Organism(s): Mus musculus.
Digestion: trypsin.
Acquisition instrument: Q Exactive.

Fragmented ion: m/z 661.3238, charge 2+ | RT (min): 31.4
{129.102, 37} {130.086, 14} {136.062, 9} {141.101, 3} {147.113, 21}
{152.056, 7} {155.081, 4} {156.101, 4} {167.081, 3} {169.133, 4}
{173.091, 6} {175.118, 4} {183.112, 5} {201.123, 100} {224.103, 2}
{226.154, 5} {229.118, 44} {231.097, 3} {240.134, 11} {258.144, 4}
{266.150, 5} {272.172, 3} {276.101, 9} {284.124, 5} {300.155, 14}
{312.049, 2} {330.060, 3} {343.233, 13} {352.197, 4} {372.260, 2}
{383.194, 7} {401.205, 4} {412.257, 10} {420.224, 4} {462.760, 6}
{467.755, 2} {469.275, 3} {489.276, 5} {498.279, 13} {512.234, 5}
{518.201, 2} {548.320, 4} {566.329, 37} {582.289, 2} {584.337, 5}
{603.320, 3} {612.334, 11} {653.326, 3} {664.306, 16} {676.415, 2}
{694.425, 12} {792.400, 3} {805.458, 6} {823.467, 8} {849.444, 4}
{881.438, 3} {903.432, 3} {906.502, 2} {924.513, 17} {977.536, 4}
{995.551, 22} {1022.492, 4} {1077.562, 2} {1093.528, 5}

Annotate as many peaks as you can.
- 147.11: y1 +K
- 343.23: y3 +PV
- 664.31: y6 +PGS(ph)
- 792.40: y7 +K
- 1022.49: y9 +TE
- 1093.53: y10 +A
- 229.12: b2 +DI
- 300.16: b3 +A
- 401.21: b4 +T
- 129.10: y1-H2O
- 130.09: y1-NH3
- 412.26: y4-H3PO4
- 469.28: y5-H3PO4
- 566.33: y6-H3PO4
- 694.43: y7-H3PO4
- 823.47: y8-H3PO4
- 903.43: y8-H2O
- 924.51: y9-H3PO4
- 462.76: y9-H3PO4++
- 995.55: y10-H3PO4
- 498.28: y10-H3PO4++
- 383.19: b4-H2O
- 512.23: b5-H2O
- 881.44: b9-H3PO4
- 1077.56: b11-H3PO4
- 201.12: a2
- 612.33: p-H3PO4++
- 155.08: internal PG
- 173.09: internal AT
- 226.15: internal KP
- 231.10: internal TE
- 240.13: internal EK-H2O
- 258.14: internal EK
- 518.20: internal PGS(ph)PV

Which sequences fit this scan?
DIATEKPGS(ph)PVK
Assignment confidence: firm
Next best: nothing close

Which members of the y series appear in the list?
y1, y3, y6, y7, y9 and y10.